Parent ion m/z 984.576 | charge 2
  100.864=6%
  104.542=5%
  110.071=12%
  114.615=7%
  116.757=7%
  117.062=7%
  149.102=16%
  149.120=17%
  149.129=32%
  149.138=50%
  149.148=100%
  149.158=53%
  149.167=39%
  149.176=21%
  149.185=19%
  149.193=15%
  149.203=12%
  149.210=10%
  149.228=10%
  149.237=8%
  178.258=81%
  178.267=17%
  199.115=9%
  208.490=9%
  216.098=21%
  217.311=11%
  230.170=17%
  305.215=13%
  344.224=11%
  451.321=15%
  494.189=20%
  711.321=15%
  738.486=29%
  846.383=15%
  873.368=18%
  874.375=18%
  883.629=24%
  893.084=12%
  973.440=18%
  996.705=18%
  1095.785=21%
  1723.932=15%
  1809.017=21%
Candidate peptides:
- TNYDIEHVIK[+304.2071]K[+304.2071] (secure)
Bonds covered: 6 of 10
From protein: Annexin A6 (Anxa6, P14824)
Location: 570-580
Organism: Mus musculus
Observed mass: 1967.137 Da
Residues whose order the peaks leave open: T1-N2, Y3-D4, I5-H7
Peak labels:
  883.629 y2
  216.098 b2
  1095.785 y4
  494.189 b4
  874.375 b7 M+1
  996.705 y3
  873.368 b7
  451.321 y1
  305.215 cleaved tag
  110.071 Imm-H

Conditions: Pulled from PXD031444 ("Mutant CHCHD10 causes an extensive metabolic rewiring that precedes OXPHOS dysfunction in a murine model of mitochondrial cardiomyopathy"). Sample species: Mus musculus. Peptides were produced with trypsin as the protease. Data were collected with HCD fragmentation on Orbitrap Fusion Lumos.